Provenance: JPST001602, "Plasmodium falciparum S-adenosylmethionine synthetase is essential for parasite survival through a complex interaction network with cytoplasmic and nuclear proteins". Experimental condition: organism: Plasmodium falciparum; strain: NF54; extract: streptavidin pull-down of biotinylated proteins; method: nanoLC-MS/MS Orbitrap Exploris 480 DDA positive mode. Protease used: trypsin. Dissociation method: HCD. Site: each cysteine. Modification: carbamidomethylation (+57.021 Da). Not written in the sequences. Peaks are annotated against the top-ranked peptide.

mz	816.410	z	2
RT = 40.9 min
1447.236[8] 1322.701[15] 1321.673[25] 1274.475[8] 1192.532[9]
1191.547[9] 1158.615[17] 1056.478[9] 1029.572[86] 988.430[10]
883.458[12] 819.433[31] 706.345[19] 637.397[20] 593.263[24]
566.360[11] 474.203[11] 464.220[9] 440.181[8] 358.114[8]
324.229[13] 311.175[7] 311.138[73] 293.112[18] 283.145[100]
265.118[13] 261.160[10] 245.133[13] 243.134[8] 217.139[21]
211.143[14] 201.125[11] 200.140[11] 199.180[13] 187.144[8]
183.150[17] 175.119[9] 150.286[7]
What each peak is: 183.150: int(PI-CO); 211.143: int(PI); 243.134: int(IE); 265.118: int(YE-CO); 283.145: a2; 293.112: int(YE); 311.138: b2; 324.229: int(PIL); 440.181: int(FYE); 464.220: y4; 474.203: b3; 566.360: int(PILIE); 593.263: y5; 637.397: int(PILIEA); 706.345: y6; 819.433: y7; 1029.572: y9; 1158.615: y10; 1321.673: y11
Putative IDs:
  YFYEPILIEAMDK (0.99)
Mods: none; Formula: C78H114N14O22S; Monoisotopic mass: 1630.7953 Da; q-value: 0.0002; Observed mass: 1630.805 Da; Order taken from the database: Y1-F2, P5-I6, A10-K13